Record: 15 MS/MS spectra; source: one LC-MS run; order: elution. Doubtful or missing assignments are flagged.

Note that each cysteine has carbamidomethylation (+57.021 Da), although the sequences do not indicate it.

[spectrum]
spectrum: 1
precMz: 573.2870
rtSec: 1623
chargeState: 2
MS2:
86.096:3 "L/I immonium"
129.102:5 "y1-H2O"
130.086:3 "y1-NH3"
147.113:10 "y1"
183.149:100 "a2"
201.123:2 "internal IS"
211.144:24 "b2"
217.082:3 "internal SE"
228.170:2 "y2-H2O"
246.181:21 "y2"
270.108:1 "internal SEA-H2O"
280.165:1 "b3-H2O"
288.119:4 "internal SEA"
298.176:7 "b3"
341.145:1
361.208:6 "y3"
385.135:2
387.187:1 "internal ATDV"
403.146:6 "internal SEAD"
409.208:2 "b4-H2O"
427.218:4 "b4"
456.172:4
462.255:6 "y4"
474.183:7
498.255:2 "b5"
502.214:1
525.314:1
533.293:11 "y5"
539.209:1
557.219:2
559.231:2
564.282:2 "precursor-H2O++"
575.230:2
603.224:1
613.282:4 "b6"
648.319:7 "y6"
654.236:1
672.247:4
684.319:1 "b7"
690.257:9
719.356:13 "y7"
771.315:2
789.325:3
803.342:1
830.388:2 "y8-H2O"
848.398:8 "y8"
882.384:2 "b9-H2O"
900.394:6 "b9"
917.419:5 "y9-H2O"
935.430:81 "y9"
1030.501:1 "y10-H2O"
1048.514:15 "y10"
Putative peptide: PISEADATDVK, probability 0.99
Monoisotopic mass: 1144.5612 Da; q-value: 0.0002; Precursor neutral mass: 1144.559 Da

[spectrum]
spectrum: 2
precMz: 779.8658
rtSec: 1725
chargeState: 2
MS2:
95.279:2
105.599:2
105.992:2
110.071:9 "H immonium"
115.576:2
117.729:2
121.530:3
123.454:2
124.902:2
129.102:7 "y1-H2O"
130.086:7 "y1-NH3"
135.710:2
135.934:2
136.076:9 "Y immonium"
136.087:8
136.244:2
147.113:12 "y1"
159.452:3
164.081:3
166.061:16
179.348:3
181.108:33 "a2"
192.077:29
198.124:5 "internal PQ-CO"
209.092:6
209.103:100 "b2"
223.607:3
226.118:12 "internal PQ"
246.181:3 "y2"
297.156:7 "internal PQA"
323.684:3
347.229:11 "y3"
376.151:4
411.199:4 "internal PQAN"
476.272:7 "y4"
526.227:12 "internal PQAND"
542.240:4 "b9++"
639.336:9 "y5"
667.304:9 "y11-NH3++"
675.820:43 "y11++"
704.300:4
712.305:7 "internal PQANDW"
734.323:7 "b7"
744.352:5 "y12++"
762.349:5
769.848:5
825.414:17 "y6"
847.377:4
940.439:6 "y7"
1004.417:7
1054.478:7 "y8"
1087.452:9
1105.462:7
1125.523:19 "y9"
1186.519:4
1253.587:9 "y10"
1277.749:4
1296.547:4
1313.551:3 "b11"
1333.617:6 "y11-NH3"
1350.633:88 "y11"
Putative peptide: AHPQANDWYETVK, probability 0.99
Monoisotopic mass: 1557.7212 Da; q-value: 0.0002; Precursor neutral mass: 1557.717 Da

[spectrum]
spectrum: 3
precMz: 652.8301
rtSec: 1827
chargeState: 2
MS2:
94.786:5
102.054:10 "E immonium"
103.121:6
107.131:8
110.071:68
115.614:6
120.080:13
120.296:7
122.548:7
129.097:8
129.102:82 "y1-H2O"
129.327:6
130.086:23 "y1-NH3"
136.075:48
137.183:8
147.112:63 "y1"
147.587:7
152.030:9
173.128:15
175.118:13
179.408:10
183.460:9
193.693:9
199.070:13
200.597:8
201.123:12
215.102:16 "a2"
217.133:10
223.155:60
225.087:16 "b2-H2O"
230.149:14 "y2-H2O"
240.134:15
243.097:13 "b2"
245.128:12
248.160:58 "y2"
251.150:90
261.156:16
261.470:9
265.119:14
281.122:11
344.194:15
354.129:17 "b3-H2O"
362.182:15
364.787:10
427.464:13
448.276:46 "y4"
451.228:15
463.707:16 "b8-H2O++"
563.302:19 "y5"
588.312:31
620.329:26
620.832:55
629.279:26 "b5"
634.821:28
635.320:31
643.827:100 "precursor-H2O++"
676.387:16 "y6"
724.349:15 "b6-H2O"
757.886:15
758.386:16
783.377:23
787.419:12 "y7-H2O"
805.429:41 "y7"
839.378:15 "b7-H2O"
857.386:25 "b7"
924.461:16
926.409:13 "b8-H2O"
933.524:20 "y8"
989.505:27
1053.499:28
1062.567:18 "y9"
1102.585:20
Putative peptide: [+26.0157]-ESEKEIDSLTK, probability 0.40
Precursor neutral mass: 1303.646 Da

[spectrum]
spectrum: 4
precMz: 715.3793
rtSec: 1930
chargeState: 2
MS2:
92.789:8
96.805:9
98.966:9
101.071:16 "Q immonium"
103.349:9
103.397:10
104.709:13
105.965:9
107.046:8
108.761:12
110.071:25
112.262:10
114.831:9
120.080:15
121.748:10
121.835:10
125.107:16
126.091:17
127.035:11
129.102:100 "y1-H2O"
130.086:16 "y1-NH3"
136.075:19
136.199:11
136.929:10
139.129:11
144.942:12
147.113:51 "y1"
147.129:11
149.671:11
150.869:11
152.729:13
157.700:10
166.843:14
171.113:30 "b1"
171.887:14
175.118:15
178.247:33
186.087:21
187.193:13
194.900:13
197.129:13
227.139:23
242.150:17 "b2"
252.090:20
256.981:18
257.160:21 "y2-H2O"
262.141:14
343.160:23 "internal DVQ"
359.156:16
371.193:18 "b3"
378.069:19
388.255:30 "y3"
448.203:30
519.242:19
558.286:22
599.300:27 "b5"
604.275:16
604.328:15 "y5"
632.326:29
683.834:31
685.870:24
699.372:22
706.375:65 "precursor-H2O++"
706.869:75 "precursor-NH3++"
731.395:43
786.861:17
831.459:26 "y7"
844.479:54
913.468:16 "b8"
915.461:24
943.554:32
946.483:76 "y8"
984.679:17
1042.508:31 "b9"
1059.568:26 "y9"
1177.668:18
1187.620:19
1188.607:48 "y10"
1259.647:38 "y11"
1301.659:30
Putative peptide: [+42.0106]-KAEIDVQSELQK, probability 0.80 / K[+42.0106]AEIDVQSELQK, probability 0.10
Precursor neutral mass: 1428.744 Da

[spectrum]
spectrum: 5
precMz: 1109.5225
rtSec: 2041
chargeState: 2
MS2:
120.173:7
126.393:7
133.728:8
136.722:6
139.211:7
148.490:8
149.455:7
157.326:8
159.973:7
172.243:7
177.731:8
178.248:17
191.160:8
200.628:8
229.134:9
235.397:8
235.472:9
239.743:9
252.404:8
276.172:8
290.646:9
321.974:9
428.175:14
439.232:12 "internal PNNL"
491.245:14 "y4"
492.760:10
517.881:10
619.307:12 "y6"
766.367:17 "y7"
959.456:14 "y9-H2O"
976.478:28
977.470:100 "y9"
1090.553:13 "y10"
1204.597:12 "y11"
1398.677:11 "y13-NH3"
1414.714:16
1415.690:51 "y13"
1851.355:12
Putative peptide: AATEGSATNPNNLPNFGASQQ[+0.9840]K, probability 0.45 / AATEGSATNPNNLPNFGASQ[+0.9840]QK, probability 0.40
Precursor neutral mass: 2217.030 Da

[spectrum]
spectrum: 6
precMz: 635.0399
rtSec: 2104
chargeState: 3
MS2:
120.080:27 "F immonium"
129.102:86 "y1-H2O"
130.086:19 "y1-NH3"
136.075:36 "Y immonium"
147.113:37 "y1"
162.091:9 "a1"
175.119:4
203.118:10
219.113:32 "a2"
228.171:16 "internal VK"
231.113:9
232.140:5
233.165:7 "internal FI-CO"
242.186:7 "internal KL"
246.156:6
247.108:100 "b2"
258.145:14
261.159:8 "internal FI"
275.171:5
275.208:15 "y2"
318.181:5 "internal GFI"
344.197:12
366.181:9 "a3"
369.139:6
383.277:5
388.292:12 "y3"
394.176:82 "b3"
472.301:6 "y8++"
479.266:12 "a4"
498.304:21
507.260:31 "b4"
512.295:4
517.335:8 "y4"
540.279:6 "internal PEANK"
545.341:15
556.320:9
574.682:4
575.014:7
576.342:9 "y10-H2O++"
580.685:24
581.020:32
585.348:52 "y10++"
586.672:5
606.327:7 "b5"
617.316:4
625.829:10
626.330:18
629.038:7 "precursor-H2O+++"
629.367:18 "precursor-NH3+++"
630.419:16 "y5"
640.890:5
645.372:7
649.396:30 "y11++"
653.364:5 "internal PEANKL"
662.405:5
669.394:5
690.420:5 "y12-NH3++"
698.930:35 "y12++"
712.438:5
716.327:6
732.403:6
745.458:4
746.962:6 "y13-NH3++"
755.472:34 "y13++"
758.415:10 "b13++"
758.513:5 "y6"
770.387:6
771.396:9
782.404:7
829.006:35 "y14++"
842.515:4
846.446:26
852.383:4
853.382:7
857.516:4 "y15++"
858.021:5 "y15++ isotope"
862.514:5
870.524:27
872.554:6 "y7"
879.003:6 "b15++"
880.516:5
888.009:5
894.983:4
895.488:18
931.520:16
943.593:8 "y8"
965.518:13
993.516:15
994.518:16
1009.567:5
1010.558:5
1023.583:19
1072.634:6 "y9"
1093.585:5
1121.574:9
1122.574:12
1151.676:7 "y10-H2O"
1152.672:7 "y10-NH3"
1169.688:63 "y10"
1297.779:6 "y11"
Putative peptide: [+26.0157]-YGFIVKPEANKLEIKK, probability 0.85
Monoisotopic mass: 1902.0979 Da; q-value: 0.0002; Source protein: Large ribosomal subunit protein uL23 (rplW, A0A2A6ED28); Residues: 74-89; Precursor neutral mass: 1902.098 Da

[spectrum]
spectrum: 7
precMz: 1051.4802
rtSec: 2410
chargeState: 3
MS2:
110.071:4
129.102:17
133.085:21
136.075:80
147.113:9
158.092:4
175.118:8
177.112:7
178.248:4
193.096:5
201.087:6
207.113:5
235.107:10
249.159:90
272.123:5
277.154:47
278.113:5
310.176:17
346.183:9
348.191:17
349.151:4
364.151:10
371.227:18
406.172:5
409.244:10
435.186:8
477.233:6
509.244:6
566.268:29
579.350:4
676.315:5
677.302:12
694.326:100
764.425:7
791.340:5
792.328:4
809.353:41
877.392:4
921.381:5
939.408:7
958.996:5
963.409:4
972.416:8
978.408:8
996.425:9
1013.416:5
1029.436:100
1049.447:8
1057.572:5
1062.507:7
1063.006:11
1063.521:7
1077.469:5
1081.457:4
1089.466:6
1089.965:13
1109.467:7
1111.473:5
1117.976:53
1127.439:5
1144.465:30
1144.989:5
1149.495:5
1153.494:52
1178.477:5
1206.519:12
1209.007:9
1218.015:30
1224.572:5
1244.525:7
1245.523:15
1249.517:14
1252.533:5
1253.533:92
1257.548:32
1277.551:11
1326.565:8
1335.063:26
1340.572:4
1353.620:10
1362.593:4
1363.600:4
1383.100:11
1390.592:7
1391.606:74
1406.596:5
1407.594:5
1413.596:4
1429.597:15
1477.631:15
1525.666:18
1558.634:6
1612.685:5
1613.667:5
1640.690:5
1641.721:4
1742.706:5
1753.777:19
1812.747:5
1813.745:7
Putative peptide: no reliable match
Precursor neutral mass: 3151.419 Da

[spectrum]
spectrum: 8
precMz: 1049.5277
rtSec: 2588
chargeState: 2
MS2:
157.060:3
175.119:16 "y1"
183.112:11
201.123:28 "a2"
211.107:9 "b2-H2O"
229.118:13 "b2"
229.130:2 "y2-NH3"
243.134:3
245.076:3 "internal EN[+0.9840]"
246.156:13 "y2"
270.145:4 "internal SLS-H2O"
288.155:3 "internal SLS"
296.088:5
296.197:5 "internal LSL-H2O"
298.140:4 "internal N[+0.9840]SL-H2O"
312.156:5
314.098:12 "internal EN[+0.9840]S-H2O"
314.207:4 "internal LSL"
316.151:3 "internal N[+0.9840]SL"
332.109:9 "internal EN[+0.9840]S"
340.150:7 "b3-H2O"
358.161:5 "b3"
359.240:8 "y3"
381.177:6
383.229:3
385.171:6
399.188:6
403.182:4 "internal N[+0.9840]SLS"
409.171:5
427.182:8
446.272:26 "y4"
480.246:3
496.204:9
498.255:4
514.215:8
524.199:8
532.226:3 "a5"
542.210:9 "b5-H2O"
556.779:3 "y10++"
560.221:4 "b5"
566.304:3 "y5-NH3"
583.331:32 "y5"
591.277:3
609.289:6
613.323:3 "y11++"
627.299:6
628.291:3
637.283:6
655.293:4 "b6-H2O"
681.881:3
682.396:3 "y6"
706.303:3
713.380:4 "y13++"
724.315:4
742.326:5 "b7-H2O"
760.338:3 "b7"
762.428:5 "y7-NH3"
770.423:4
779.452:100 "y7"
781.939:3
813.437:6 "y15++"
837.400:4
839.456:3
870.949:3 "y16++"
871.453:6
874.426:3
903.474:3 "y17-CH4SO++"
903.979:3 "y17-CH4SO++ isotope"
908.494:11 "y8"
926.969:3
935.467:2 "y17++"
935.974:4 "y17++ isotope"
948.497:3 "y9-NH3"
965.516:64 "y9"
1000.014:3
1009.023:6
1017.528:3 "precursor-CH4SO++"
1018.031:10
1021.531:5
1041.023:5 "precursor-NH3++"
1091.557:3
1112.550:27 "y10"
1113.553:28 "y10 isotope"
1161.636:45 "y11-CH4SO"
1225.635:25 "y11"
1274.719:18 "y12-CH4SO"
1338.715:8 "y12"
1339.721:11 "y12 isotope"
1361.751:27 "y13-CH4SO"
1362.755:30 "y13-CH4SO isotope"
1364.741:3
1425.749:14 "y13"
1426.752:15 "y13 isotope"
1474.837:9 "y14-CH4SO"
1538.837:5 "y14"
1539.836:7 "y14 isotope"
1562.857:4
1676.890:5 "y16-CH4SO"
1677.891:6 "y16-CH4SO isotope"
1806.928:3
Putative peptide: EVEN[+0.9840]SLSLLM[+15.9949]GEPVHSIAR, probability 0.99
Monoisotopic mass: 2097.0412 Da; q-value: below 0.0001; Precursor neutral mass: 2097.041 Da

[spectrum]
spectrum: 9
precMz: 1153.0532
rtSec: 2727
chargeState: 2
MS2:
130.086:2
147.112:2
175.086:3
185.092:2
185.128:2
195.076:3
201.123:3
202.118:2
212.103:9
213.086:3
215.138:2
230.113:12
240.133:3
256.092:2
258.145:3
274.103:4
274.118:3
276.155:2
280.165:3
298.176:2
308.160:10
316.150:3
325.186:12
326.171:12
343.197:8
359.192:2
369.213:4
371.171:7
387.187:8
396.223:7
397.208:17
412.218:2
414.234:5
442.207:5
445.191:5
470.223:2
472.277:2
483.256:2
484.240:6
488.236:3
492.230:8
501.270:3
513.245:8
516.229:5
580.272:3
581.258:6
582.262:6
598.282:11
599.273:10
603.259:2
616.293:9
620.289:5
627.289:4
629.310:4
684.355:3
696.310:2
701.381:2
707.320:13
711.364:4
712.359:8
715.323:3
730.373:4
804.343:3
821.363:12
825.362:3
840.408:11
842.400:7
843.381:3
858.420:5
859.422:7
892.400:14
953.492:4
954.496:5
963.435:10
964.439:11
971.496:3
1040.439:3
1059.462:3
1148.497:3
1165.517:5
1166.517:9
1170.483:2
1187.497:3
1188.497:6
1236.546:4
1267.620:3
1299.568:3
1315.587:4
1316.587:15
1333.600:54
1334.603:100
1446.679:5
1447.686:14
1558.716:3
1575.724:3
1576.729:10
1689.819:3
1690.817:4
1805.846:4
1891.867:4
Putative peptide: no peptide assigned
Precursor neutral mass: 2304.092 Da

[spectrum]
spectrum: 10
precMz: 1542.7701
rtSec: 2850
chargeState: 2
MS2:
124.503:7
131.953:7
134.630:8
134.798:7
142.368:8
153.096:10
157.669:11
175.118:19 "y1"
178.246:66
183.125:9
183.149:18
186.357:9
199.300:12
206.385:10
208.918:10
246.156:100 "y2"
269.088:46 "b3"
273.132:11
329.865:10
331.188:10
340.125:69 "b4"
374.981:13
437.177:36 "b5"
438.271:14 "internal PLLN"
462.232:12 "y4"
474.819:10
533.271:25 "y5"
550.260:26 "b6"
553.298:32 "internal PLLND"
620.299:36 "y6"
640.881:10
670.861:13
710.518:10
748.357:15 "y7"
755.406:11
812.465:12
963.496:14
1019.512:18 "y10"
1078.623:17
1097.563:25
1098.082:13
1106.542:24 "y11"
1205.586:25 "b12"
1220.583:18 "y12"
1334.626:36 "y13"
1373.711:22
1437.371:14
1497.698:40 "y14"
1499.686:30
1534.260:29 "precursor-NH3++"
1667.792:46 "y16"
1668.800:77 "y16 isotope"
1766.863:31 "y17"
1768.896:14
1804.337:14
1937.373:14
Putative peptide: N[-17.0265]NGAPLLNDKGQLVGIYNNSGTLQSATDAR, probability 0.35 / NN[-17.0265]GAPLLNDKGQLVGIYNNSGTLQSATDAR, probability 0.35
Precursor neutral mass: 3083.526 Da

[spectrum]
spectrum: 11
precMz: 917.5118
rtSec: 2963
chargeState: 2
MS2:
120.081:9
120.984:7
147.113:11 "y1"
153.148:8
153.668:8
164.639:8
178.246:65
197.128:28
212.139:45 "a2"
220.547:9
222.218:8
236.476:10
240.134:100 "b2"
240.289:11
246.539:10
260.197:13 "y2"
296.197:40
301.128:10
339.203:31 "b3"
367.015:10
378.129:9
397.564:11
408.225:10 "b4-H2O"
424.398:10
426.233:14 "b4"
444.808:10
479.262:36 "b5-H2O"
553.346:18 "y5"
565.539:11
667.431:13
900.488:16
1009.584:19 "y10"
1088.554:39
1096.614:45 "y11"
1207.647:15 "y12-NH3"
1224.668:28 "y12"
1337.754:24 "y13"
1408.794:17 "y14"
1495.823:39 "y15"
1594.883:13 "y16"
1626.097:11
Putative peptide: [+26.0157]-NVVSALQSGANTIHGVLK, probability 0.85
Monoisotopic mass: 1833.0108 Da; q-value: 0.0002; Source protein: Large ribosomal subunit protein uL10 (CLI71_05940, A0A1P8JJN0); Residues: 148-165; Precursor neutral mass: 1833.009 Da

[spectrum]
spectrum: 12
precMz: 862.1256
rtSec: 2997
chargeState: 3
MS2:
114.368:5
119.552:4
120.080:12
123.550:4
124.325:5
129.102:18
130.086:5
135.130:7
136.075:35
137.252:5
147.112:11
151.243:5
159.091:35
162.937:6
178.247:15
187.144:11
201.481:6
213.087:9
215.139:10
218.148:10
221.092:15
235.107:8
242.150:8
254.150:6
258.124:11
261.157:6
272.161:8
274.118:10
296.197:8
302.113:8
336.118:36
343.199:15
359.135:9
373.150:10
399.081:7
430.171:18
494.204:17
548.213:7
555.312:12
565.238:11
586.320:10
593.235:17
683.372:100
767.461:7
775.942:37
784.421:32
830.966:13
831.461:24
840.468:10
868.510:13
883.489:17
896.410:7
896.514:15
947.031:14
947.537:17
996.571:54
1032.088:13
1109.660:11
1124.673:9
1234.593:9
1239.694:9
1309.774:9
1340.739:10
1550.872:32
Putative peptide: no peptide assigned
Precursor neutral mass: 2583.355 Da

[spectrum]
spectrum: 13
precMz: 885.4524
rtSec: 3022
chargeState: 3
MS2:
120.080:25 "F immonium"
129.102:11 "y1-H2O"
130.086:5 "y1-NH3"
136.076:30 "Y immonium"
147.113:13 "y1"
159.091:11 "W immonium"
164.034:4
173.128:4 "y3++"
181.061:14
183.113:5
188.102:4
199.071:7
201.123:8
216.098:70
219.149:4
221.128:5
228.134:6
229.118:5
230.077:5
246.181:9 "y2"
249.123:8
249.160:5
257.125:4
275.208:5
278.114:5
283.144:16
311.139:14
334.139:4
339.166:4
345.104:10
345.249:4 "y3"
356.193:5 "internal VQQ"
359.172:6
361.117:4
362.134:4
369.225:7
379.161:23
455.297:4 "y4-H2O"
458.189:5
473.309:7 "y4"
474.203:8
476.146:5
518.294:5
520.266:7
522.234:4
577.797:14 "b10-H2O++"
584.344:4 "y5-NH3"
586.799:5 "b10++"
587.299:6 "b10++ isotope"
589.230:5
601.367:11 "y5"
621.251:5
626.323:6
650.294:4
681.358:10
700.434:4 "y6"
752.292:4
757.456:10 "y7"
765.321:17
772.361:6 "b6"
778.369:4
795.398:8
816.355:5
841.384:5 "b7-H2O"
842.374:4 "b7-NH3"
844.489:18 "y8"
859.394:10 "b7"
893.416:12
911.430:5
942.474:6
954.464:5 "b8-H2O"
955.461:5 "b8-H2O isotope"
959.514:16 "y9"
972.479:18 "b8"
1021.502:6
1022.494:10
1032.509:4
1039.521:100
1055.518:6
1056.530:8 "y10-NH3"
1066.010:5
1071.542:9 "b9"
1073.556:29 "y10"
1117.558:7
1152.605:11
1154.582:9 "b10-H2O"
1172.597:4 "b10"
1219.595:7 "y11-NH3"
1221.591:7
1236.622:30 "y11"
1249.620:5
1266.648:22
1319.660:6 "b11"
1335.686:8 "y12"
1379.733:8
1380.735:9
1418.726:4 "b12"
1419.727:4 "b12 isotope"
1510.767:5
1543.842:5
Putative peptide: WN[+0.9840]EKNVSIVTFVYNDSGVQQVVK, probability 0.65 / WNEKN[+0.9840]VSIVTFVYNDSGVQQVVK, probability 0.35
Precursor neutral mass: 2653.335 Da

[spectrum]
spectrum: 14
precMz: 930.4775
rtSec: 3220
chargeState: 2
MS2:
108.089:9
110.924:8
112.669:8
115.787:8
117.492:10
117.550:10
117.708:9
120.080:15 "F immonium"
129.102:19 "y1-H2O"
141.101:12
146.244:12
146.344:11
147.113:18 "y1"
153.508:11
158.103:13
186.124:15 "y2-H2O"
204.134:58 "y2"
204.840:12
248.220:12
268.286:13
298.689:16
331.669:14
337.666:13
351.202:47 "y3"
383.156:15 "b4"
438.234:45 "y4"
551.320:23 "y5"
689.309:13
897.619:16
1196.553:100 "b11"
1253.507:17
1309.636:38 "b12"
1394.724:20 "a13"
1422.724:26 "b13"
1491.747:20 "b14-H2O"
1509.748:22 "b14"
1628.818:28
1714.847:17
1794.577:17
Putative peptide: DN[-17.0265]GLTNIDRVDILSFGK, probability 0.35
Precursor neutral mass: 1858.940 Da

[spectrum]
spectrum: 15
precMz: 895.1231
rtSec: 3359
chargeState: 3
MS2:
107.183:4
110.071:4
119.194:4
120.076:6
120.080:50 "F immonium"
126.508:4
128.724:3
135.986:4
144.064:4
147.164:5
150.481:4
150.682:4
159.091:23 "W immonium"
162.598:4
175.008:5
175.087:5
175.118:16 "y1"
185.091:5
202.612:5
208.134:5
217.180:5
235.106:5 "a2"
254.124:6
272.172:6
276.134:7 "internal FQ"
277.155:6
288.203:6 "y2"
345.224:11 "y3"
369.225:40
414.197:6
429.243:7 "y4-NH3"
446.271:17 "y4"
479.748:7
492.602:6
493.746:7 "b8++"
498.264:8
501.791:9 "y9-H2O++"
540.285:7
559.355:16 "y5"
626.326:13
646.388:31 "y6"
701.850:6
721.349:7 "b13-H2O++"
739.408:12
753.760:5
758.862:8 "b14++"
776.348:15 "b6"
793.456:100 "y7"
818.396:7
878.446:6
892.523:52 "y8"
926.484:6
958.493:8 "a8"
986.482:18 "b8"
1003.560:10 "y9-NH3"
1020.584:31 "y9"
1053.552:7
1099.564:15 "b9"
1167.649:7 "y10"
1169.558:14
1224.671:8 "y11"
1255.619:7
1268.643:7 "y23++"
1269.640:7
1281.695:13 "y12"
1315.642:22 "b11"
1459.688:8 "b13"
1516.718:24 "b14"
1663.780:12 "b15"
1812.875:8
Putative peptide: FN[+0.9840]GWNRPILTDSGGFQVFSLTGIR, probability 0.90 / FNGWN[+0.9840]RPILTDSGGFQVFSLTGIR, probability 0.05
Monoisotopic mass: 2682.3554 Da; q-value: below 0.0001; Source protein: Queuine tRNA-ribosyltransferase (tgt, A0AAJ3RQA0); Residues: 82-105; Precursor neutral mass: 2682.347 Da

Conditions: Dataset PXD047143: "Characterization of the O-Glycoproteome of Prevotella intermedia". Origin (species): Prevotella intermedia ATCC 25611 = DSM 20706. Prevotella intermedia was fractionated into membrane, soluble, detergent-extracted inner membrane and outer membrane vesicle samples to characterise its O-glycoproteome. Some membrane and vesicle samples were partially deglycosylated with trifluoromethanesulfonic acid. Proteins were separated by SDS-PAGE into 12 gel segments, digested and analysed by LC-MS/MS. Proteins were digested with trypsin. The experiment used Orbitrap Fusion Lumos as its mass spectrometer.